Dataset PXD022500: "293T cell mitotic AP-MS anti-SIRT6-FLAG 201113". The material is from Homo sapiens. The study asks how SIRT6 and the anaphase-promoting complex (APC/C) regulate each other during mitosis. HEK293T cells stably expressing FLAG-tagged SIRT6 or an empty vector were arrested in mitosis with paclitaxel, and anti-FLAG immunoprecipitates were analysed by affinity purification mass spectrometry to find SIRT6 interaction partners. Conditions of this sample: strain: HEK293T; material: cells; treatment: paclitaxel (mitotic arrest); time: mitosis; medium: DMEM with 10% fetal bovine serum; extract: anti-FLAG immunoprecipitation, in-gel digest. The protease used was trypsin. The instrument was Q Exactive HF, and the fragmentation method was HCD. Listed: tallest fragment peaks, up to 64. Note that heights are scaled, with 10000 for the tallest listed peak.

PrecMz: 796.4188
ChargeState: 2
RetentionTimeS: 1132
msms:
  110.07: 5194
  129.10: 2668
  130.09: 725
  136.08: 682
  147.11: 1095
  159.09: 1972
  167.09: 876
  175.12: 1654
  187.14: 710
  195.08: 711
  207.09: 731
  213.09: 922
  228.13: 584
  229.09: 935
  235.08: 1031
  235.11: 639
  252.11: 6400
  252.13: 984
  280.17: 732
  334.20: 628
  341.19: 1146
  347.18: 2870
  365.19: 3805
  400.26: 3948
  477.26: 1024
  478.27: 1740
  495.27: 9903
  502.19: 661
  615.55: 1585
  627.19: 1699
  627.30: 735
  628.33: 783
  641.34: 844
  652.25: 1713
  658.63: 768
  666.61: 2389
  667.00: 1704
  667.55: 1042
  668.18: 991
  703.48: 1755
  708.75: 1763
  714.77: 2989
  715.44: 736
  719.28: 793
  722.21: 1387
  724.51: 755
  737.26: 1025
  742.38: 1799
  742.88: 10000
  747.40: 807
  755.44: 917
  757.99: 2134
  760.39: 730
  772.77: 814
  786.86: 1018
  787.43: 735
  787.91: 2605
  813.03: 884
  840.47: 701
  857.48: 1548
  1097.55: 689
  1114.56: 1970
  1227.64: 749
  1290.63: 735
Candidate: HNIIYVNGSVPGH[+57.0215]K
Estimated confidence: likely
Peak identities: y1 = 147.11; y2 = 341.19; y4 = 495.27; y10 = 1114.56; y11 = 1227.64; b2 = 252.11; b3 = 365.19; b4 = 478.27; b5 = 641.34; y1-18 = 129.10; y1-17 = 130.09; y4-18 = 477.26; y10-17 = 1097.55; b2-17 = 235.08; b3-18 = 347.18; parent-18^2+ = 787.43; parent-17^2+ = 787.91; Imm-H = 110.07; Imm-Y = 136.08